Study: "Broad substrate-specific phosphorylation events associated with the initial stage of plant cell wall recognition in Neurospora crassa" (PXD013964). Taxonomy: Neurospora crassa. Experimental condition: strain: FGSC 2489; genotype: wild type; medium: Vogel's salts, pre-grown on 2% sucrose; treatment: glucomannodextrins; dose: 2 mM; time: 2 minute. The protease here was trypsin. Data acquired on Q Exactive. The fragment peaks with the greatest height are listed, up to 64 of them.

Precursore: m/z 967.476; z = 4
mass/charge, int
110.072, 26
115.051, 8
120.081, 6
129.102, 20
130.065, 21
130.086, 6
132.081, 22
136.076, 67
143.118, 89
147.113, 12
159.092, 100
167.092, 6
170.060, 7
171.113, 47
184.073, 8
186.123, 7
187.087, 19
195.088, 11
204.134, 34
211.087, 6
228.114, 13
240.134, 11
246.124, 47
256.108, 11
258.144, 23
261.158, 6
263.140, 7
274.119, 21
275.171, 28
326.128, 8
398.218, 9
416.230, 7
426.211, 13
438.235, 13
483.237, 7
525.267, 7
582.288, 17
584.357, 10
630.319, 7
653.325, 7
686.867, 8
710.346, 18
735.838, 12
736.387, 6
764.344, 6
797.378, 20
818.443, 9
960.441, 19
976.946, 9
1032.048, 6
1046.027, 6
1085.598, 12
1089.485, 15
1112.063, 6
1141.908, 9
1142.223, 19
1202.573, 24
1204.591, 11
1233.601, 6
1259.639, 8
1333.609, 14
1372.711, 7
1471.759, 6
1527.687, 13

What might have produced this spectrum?
GLSWGGSLIRPEATGYGLVYYVGHMLEYSGAGSYAGK
Assignment confidence: confident

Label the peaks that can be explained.
110.072  imm(H)
115.051  internal GG
129.102  y1-H2O+
130.086  y1-NH3+
136.076  imm(Y)
143.118  a2+
147.113  y1+
159.092  imm(W)
167.092  internal GH-CO
171.113  b2+
186.123  y2-H2O+
195.088  internal GH
204.134  y2+
240.134  b3-H2O+
246.124  internal SW-CO
256.108  internal SW-H2O
258.144  b3+
263.140  y5++
274.119  internal SW
275.171  y3+
326.128  internal GHM
426.211  b4-H2O+
438.235  y4+
483.237  b5-H2O+
525.267  y5+
582.288  y6+
653.325  y7+
710.346  y8+
735.838  y14++
764.344  y15++
797.378  y9+
960.441  y10+
976.946  y18++
1089.485  y11+
1112.063  b21-H2O++
1202.573  y12+
1333.609  y13+
1527.687  y15+

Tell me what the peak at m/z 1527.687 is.
The peak at m/z 1527.687 belongs to y15+, i.e. the last 15 residues (GHMLEYSGAGSYAGK), charge 1+.

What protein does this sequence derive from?
NADP-specific glutamate dehydrogenase (gdh, P00369), residues 184 to 220.